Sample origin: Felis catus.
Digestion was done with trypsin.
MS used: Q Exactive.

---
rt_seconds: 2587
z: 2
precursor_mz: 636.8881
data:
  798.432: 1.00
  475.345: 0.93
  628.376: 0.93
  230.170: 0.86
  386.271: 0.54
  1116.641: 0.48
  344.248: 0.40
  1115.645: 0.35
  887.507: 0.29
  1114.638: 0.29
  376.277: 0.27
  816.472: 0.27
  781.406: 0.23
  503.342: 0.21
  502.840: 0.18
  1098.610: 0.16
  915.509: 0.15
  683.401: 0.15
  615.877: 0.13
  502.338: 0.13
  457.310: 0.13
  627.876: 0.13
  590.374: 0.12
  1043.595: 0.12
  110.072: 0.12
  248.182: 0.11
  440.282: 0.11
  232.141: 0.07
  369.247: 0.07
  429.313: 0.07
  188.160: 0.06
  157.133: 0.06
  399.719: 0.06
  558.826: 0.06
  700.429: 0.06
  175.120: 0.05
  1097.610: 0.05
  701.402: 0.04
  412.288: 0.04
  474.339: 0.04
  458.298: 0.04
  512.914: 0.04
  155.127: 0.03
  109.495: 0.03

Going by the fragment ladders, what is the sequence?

The uncharged mass of the precursor at m/z 636.8881 (2+) is 1271.762 Da.

y series, reading in from the C-terminus, initial value water plus a proton (19.018):
y1 376.277: +357.259 = K(+229.16)
y2 475.345: +99.068 = V
y3 590.374: +115.029 = D
y5 816.472: +226.098 = tentatively E + P, order unknown
y6 887.507: +71.035 = A
End of the y ladder to MH+: 385.26 = R with the terminal +229.16

From a start of one proton (1.007), the b ions read from the N-terminal end:
b1 386.271: +385.264 = R with the terminal +229.16
b2 457.310: +71.039 = A
b4 683.401: +226.091 = tentatively E + P, order unknown
b5 798.432: +115.031 = D
Interval from the last b ion to the full peptide (MH+ less H2O): 456.33 = tentatively K(+229.16) + V, order unknown

What the steps support is [TMT6plex]-RA{226.091}DVK[TMT6plex]; they leave the rest open.

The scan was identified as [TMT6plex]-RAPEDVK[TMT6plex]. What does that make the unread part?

226.091 Da is PE, whose residues add up to 226.095.
Peptide mass: 1271.760 Da (calculated).

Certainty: strong, 90%
Identified fragments:
ion	m/z
b5	798.432
y2	475.345
precursor-NH3++	628.376
tag ion	230.170
b1	386.271
y6	887.507
y1	376.277
y5	816.472
b5-NH3	781.406
b4	683.401
b2	457.310
y3	590.374
b2-NH3	440.282
a2	429.313
b5++	399.719
y4-H2O	701.402